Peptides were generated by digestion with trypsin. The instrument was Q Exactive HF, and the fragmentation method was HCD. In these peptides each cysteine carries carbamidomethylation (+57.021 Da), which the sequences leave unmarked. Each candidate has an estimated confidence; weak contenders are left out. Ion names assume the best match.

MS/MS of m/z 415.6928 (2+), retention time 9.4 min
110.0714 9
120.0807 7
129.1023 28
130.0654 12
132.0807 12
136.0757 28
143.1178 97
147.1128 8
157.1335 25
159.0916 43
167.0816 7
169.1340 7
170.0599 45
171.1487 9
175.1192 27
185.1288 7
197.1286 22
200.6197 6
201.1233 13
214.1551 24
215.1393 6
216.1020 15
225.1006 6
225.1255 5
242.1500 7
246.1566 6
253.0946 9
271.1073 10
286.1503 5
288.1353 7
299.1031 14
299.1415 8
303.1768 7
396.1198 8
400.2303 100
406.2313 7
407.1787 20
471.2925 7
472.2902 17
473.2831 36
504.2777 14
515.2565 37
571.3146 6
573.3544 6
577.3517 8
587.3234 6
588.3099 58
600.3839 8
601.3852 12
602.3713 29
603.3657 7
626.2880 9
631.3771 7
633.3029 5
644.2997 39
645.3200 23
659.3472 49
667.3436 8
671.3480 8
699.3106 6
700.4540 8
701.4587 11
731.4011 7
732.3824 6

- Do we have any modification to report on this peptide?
  No modification to report.

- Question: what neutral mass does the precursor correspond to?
  It comes to 829.371 Da, via (m/z − 1.00728) × 2.

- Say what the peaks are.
  m/z 175.1192: y(1)
m/z 303.1768: y(3)
m/z 400.2303: y(4)
m/z 200.6197: y(4)^2
m/z 515.2565: y(5)
m/z 644.2997: y(6)
m/z 286.1503: y(3)-17
m/z 626.2880: y(6)-18
m/z 288.1353: a(2)
m/z 407.1787: p-17^2
m/z 159.0916: immonium W

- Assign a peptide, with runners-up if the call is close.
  {"WEDPAGR": "very strong, 99%"}

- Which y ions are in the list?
  y1, y3, y4, y5 and y6.

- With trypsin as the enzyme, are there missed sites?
  Missed sites: 0.

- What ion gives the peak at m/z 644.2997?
  The signal at m/z 644.2997 corresponds to y(6), namely the last 6 residues (EDPAGR), charge 1+.

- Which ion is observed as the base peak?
  The ion observed at m/z 400.2303 is y(4). It represents the last 4 residues (PAGR), charge 1+.